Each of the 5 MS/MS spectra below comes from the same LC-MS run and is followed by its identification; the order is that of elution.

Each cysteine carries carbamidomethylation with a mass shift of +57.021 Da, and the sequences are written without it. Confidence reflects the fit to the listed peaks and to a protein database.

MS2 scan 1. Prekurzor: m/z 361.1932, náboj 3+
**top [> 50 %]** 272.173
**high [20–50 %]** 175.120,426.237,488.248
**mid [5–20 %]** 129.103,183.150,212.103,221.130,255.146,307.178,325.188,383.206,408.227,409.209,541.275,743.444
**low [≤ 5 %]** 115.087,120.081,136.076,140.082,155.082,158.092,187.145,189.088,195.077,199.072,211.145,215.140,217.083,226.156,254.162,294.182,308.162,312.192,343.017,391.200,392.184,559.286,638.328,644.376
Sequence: NPLTPASEPR (very strong)
Calculated mass: 1080.5564 Da
Precursor error: +1.3 ppm
Intensity explained: 83%
Protein match: Steryl-sulfatase (STS, P08842)
Measured neutral mass: 1080.558 Da
Explained peaks: [(158.092, "y1-NH3"), (175.120, "y1"), (183.150, "internal PL-CO"), (187.145, "internal LT-CO"), (189.088, "internal SE-CO"), (195.077, "b2-NH3"), (199.072, "internal SE-H2O"), (211.145, "internal PL"), (212.103, "b2"), (215.140, "internal LT"), (217.083, "internal SE"), (254.162, "y2-H2O"), (255.146, "y2-NH3"), (272.173, "y2"), (294.182, "internal PLT-H2O"), (307.178, "b3-H2O"), (308.162, "b3-NH3"), (312.192, "internal PLT"), (325.188, "b3"), (383.206, "y3-H2O"), (408.227, "b4-H2O"), (409.209, "b4-NH3"), (426.237, "b4"), (488.248, "y4"), (541.275, "y5-H2O"), (559.286, "y5"), (638.328, "y6-H2O")]

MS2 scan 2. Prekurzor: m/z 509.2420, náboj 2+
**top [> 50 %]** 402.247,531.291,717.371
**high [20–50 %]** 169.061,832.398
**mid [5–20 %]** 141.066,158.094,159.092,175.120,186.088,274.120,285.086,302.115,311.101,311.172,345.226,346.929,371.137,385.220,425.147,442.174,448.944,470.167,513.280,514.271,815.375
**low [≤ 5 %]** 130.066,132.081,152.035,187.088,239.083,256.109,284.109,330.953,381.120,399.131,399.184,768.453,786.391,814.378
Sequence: ANN(deam)WEGGIR (very strong)
Calculated mass: 1016.4676 Da
Precursor error: +1.9 ppm
Intensity explained: 75%
Protein match: Steryl-sulfatase (STS, P08842)
Measured neutral mass: 1016.469 Da
Explained peaks: [(158.094, "a2"), (159.092, "immonium W"), (169.061, "b2-NH3"), (175.120, "y1"), (186.088, "b2"), (274.120, "internal N(deam)W-CO"), (302.115, "internal N(deam)W"), (345.226, "y3"), (385.220, "y4-NH3"), (402.247, "y4"), (470.167, "b4-NH3"), (513.280, "y5-H2O"), (531.291, "y5"), (717.371, "y6"), (815.375, "y7-NH3"), (832.398, "y7")]

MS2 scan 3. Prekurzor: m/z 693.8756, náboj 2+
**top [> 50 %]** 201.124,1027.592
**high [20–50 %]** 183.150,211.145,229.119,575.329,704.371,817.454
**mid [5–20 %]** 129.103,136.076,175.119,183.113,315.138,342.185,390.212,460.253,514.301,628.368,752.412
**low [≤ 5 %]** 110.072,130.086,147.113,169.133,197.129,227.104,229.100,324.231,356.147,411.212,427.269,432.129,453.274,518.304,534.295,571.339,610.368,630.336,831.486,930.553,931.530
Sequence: DLMPLLEGKSQR (very strong)
Calculated mass: 1385.7337 Da
Precursor error: +2.1 ppm
Intensity explained: 77%
Protein match: Steryl-sulfatase (STS, P08842)
Measured neutral mass: 1385.737 Da
Explained peaks: [(175.119, "y1"), (183.150, "internal PL-CO"), (201.124, "a2"), (211.145, "internal PL"), (229.100, "internal MP"), (229.119, "b2"), (324.231, "internal PLL"), (342.185, "internal LMP"), (390.212, "y3"), (453.274, "internal PLLE"), (514.301, "y9++"), (518.304, "y4"), (575.329, "y5"), (704.371, "y6"), (817.454, "y7"), (1027.592, "y9")]

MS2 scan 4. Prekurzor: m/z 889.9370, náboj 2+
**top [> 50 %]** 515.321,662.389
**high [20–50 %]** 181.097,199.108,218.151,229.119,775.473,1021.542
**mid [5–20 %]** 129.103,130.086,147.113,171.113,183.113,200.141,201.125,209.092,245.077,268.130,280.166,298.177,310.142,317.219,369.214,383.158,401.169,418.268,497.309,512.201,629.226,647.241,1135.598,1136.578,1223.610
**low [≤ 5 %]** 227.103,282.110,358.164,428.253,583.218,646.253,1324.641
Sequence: IDEPTSN(deam)MDIFPTVAK (strong)
Calculated mass: 1777.8444 Da
Precursor error: +8.4 ppm
Intensity explained: 87%
Protein match: Steryl-sulfatase (STS, P08842)
Measured neutral mass: 1777.859 Da
Explained peaks: [(129.103, "y1-H2O"), (130.086, "y1-NH3"), (147.113, "y1"), (171.113, "internal VA"), (181.097, "internal PT-H2O"), (199.108, "internal PT"), (200.141, "y2-H2O"), (201.125, "a2"), (209.092, "internal EP-H2O"), (218.151, "y2"), (227.103, "internal EP"), (229.119, "b2"), (245.077, "internal DE"), (280.166, "internal PTV-H2O"), (298.177, "internal PTV"), (317.219, "y3"), (358.164, "b3"), (369.214, "internal PTVA"), (401.169, "internal PTSN(deam)"), (418.268, "y4"), (497.309, "y5-H2O"), (515.321, "y5"), (647.241, "internal PTSN(deam)MD"), (662.389, "y6"), (775.473, "y7"), (1021.542, "y9"), (1136.578, "y10"), (1223.610, "y11"), (1324.641, "y12")]

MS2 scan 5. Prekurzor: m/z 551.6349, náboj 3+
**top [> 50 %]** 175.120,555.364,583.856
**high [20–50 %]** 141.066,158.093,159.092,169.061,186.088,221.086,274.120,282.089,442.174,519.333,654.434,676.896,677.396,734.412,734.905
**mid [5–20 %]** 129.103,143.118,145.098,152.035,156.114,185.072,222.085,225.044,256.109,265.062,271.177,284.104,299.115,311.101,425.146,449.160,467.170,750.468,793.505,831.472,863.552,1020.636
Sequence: ANN(deam)WEGGIRVPGILR (very strong)
Calculated mass: 1651.8794 Da
Precursor error: +2.1 ppm
Intensity explained: 59%
Protein match: Steryl-sulfatase (STS, P08842)
Measured neutral mass: 1651.883 Da
Explained peaks: [(158.093, "a2"), (159.092, "immonium W"), (169.061, "b2-NH3"), (175.120, "y1"), (186.088, "b2"), (271.177, "y2-NH3"), (519.333, "y10++"), (555.364, "y5"), (583.856, "y11++"), (654.434, "y6"), (676.896, "y12++"), (677.396, "y12++ 13C"), (734.412, "y13++"), (793.505, "y7-NH3"), (1020.636, "y10-NH3")]

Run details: Derived from Homo sapiens. Enzyme: trypsin. Fragmentation: HCD.